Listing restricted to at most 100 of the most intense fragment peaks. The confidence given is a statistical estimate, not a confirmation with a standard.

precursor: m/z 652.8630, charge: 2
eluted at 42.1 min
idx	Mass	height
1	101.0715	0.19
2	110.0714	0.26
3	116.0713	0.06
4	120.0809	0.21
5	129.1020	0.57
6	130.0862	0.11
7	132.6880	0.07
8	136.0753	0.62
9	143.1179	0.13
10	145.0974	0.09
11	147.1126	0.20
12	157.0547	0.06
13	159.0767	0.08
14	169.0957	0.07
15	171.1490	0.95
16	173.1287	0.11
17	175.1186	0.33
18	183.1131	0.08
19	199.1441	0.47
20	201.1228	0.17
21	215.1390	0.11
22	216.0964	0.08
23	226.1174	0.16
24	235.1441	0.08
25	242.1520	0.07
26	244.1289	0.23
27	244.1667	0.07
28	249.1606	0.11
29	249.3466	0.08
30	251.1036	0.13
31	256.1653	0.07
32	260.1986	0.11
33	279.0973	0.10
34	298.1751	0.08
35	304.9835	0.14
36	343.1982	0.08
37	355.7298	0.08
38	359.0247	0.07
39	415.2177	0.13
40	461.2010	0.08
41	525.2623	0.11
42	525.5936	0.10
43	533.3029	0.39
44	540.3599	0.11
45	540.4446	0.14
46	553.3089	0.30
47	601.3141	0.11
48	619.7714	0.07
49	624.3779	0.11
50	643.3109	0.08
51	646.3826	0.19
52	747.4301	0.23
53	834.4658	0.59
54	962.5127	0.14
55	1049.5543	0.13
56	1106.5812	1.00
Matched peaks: y1 +R 175.1186, y5 533.3029, y6 +I 646.3826, y7 +T 747.4301, y8 +S 834.4658, y9 +Q 962.5127, y10 +S 1049.5543, y11 +G 1106.5812, b2 +VV 199.1441, b3 +G 256.1653, b4 +S 343.1982, a2 171.1490, TI internal 215.1390, SQ internal 216.0964, VGS-H2O internal 226.1174, VGS internal 244.1289, imm. Q 101.0715
Best hit: VVGSQSTIGSTIR
ID confidence: secure
Modifications: none; Elemental formula: C54H97N17O20; Calculated mass: 1303.7096 Da; Precursor error: +1.4 ppm; Intensity explained: 50%; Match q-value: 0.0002; Observed mass: 1303.711 Da

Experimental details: Digestion: trypsin. The spectra come from Q Exactive HF-X, and fragmentation was by HCD.